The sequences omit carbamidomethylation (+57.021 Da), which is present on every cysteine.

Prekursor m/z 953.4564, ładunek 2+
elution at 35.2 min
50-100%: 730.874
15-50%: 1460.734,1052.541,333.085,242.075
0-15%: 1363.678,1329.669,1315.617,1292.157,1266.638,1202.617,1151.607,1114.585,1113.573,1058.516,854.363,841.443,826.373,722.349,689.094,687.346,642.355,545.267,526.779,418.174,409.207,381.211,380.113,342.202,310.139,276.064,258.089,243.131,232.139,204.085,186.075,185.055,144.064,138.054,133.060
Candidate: DCGLPPDVPNAQPALEGR
Posterior probability: 99%
Modifications: only the fixed ones; Calculated monoisotopic mass: 1904.9051 Da; Share of listed intensity explained: 70%; Bond coverage: 10 of 17; Measured neutral mass: 1904.898 Da; Peptide ends: one end was not made by the enzyme; Order not fixed by the main ion series: D1-C2, P9-N10, A11-Q12, P13-E16, G17-R18
Annotated peaks: y(2) = 232.139 | y(6) = 642.355 | y(8) = 841.443 | y(10) = 1052.541 | y(10) 2+ = 526.779 | y(11) = 1151.607 | y(12) = 1266.638 | y(13) = 1363.678 | y(14) = 1460.734 | y(14) 2+ = 730.874 | b(2) = 276.064 | b(3) = 333.085 | b(8) = 854.363 | a(8) = 826.373 | LE internal = 243.131 | PPD internal = 310.139 | PPDV internal = 409.207

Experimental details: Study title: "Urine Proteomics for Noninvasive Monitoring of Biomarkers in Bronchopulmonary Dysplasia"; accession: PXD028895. The sample was taken from Homo sapiens. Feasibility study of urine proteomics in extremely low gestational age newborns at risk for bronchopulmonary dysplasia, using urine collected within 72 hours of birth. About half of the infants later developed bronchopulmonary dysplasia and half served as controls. Sample conditions: material: urine; time: within 72 hours of birth; extract: MStern Blotting tryptic digest. Proteolytic enzyme: trypsin. Tandem mass spectra were obtained on Q Exactive by means of HCD fragmentation.